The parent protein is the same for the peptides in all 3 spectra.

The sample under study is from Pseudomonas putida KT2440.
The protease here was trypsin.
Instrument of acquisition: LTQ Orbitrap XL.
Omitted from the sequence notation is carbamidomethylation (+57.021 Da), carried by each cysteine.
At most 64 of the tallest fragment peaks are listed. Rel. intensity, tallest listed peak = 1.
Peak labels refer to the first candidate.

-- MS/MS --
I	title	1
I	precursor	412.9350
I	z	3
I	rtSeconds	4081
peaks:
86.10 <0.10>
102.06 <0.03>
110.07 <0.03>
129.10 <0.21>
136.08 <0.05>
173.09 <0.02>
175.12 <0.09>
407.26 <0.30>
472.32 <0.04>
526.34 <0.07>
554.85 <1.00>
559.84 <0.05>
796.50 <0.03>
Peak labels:
m/z 175.12: y1 +R
m/z 472.32: y4 +AIL
m/z 796.50: y7 +PQV
m/z 526.34: y9 2+ +VR
m/z 554.85: y10 2+ +G
m/z 407.26: precursor-NH3 3+
m/z 86.10: imm. L/I
Top hit: KGVRPQVAILR
Estimated confidence: probable
Runners-up: none close

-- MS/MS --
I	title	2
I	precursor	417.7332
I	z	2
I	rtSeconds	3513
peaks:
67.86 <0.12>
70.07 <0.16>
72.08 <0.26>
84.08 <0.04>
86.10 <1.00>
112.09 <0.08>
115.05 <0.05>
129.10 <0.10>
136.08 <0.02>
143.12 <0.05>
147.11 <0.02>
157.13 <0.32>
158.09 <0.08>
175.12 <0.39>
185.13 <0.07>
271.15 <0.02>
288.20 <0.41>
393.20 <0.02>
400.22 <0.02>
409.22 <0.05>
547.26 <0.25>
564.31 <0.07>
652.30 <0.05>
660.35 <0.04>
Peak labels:
m/z 175.12: y1 +R
m/z 288.20: y2 +L
m/z 564.31: y4 +FE
m/z 115.05: b2 +GG
m/z 271.15: b3 +R
m/z 547.26: b5 +FE
m/z 660.35: b6 +L
m/z 158.09: y1-NH3
m/z 400.22: b4-H2O
m/z 409.22: precursor-NH3 2+
m/z 86.10: imm. L/I
m/z 112.09: imm. R-NH3
Top hit: GGRFELR
Estimated confidence: confident
Runners-up: none close

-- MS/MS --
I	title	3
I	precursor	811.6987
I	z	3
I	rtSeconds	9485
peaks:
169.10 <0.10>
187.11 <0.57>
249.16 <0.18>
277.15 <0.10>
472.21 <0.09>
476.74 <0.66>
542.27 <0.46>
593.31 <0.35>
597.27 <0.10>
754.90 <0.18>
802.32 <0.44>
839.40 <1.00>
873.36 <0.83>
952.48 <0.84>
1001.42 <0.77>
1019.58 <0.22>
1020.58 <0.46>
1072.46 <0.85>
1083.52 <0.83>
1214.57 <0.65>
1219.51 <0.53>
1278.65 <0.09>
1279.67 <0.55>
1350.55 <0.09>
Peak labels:
m/z 472.21: y3 +HCR
m/z 802.32: y6 +NSE
m/z 873.36: y7 +A
m/z 1001.42: y8 +Q
m/z 1072.46: y9 +A
m/z 1219.51: y10 +F
m/z 1350.55: y11 +M
m/z 597.27: b5
m/z 839.40: b7 +IE
m/z 952.48: b8 +L
m/z 476.74: b8 2+
m/z 1083.52: b9 +M
m/z 542.27: b9 2+
m/z 1214.57: b10 +M
Top hit: RNPNDIELMMFAQANSEHCR
Estimated confidence: confident
Runners-up: none close

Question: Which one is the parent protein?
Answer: Phosphoribosylformylglycinamidine synthase (purL, Q88P16).

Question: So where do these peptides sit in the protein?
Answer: RNPNDIELMMFAQANSEHCR (197-216), GGRFELR (520-526), KGVRPQVAILR (1040-1050).

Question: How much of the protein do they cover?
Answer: Residue count: 38 covered of 1299 total (3%).